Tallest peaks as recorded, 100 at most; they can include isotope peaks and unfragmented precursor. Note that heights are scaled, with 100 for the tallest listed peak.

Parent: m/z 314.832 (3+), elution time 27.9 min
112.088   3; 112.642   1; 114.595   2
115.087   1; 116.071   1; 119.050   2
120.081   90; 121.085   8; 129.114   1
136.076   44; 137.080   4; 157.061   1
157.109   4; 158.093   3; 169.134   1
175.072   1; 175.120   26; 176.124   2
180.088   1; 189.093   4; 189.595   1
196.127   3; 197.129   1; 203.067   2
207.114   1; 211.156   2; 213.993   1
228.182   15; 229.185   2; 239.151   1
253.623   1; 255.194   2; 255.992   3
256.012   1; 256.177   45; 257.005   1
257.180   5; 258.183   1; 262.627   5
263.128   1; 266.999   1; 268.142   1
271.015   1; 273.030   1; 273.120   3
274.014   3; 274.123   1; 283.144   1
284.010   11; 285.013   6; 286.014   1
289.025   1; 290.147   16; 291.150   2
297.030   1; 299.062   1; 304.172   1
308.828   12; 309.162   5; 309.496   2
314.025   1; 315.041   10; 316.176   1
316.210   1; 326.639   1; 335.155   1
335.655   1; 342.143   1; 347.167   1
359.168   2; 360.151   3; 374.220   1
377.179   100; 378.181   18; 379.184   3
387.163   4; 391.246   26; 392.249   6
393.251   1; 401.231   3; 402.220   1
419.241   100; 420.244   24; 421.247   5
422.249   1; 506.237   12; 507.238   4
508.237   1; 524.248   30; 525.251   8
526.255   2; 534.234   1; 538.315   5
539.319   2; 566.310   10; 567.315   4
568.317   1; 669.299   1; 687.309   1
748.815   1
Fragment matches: 175.12 y1, 290.15 y2, 377.18 y3, 189.09 y3++, 524.25 y4, 262.63 y4++, 687.31 y5, 256.18 b2, 419.24 b3, 566.31 b4, 157.11 y1-H2O, 158.09 y1-NH3, 273.12 y2-NH3, 359.17 y3-H2O, 360.15 y3-NH3, 180.09 y3-H2O++, 506.24 y4-H2O, 253.62 y4-H2O++, 669.30 y5-H2O, 335.16 y5-H2O++, 239.15 b2-NH3, 401.23 b3-H2O, 129.11 a1, 228.18 a2, 391.25 a3, 538.32 a4, 308.83 parent-H2O+++, 175.07 internal-SD-CO, 203.07 internal-SD, 112.09 imm R-NH3, 120.08 imm F, 136.08 imm Y, 121.09 imm F 13C, 137.08 imm Y 13C, 176.12 y1 13C, 189.60 y3++ 13C, 229.19 a2 13C, 257.18 b2 13C, 258.18 b2 13C2, 263.13 y4++ 13C, 274.12 y2-NH3 13C, 291.15 y2 13C, 309.16 parent-H2O+++ 13C, 309.50 parent-H2O+++ 13C2, 335.66 y5-H2O++ 13C, 378.18 y3 13C, 379.18 y3 13C2, 392.25 a3 13C, 393.25 a3 13C2, 420.24 b3 13C, 421.25 b3 13C2, 422.25 b3 13C3, 507.24 y4-H2O 13C, 508.24 y4-H2O 13C2, 525.25 y4 13C, 526.26 y4 13C2, 539.32 a4 13C, 567.32 b4 13C, 568.32 b4 13C2
Assignment: RVYFSDR - 0.99
PTMs: none
Matched intensity: 91%
Backbone bonds with an ion: 5 of 6
Order not fixed by the main ion series: R1-V2

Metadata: Organism(s): Homo sapiens. The enzyme used for digestion was trypsin. Precursor fragmentation: HCD.